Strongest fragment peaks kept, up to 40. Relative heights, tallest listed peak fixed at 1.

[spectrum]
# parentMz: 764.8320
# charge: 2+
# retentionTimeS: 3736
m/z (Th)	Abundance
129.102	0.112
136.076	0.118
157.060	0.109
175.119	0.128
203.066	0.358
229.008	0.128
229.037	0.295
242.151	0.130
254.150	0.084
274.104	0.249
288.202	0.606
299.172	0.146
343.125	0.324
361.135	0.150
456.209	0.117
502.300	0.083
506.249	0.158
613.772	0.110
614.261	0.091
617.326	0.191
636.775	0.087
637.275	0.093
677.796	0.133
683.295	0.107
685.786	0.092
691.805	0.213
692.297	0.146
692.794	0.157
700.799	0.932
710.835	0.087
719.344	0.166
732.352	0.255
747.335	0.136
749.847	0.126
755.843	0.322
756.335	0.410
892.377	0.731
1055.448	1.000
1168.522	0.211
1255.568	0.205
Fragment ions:
y1: 175.119
y2: 288.202
y4: 502.300
y5: 617.326
y6: 732.352
y7: 892.377
y8: 1055.448
y9: 1168.522
y10: 1255.568
b2: 203.066
b3: 274.104
b4: 361.135
b6: 637.275
b4-H2O: 343.125
b5-H2O: 456.209
Imm-Y: 136.076
Proposed peptide: SDASLYC(+57.02)DDVDIR, probability 0.99
Molecular formula: C62H97N17O26S; Theoretical neutral mass: 1527.6511 Da; Error: -1.1 ppm; Matched intensity: 52%; Source protein: Ras-specific guanine nucleotide-releasing factor 1 (RASGRF1, Q13972); Taxon: Homo sapiens; Measured neutral mass: 1527.649 Da; Stretches of unproven order: S1-D2, V10-D11

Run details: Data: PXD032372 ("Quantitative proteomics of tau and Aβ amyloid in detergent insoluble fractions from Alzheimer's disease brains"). Sample from Homo sapiens. Recorded for this sample: material: frontal cortex; clinical group: Alzheimer's disease. The digestion used trypsin. Spectra were recorded on Orbitrap Eclipse using HCD fragmentation.